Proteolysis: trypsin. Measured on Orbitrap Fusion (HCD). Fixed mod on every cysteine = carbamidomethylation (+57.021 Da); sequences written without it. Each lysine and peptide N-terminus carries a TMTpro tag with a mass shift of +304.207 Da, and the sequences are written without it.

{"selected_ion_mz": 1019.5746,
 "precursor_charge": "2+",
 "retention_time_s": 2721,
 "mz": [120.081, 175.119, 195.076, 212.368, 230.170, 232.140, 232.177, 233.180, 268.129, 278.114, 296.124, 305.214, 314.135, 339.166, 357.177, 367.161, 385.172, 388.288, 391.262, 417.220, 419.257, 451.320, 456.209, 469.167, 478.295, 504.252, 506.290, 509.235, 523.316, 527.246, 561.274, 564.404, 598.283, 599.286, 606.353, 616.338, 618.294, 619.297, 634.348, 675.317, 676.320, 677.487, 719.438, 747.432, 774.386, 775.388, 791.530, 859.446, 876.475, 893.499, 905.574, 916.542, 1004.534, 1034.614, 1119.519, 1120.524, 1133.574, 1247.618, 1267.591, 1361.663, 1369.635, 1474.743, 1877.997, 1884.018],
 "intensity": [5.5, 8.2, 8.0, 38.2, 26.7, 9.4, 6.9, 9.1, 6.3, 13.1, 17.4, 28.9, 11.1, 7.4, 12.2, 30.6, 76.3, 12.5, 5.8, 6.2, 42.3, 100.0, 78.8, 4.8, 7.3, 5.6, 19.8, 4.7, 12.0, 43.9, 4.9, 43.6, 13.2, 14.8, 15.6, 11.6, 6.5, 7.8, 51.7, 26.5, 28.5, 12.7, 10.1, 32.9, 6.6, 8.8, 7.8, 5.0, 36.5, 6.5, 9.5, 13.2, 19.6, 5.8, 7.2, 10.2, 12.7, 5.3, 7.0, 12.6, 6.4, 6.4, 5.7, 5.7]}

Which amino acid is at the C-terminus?
Lysine, written K.

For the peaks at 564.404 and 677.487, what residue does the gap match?
Observed difference: 113.083. Matching residue: leucine or isoleucine (L/I). Residue mass: 113.084.

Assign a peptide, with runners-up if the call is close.
NSQLEQENNLLK
P(correct): 99%

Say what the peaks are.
{"305.214": "whole tag", "391.262": "a1", "419.257": "b1", "451.320": "y1", "478.295": "a2", "506.290": "b2", "564.404": "y2", "606.353": "a3", "616.338": "b3-H2O", "634.348": "b3", "677.487": "y3", "719.438": "a4", "747.432": "b4", "791.530": "y4", "859.446": "b5-NH3", "876.475": "b5", "905.574": "y5", "1004.534": "b6", "1034.614": "y6", "1133.574": "b7", "1247.618": "b8", "1361.663": "b9", "1474.743": "b10"}

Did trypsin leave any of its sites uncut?
No, none.

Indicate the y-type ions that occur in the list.
y1, y2, y3, y4, y5 and y6.

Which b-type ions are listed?
b1, b2, b3, b4, b5, b6, b7, b8, b9 and b10.

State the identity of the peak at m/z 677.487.
For m/z 677.487, the assignment is y3: the last 3 residues (LLK), charge 1+.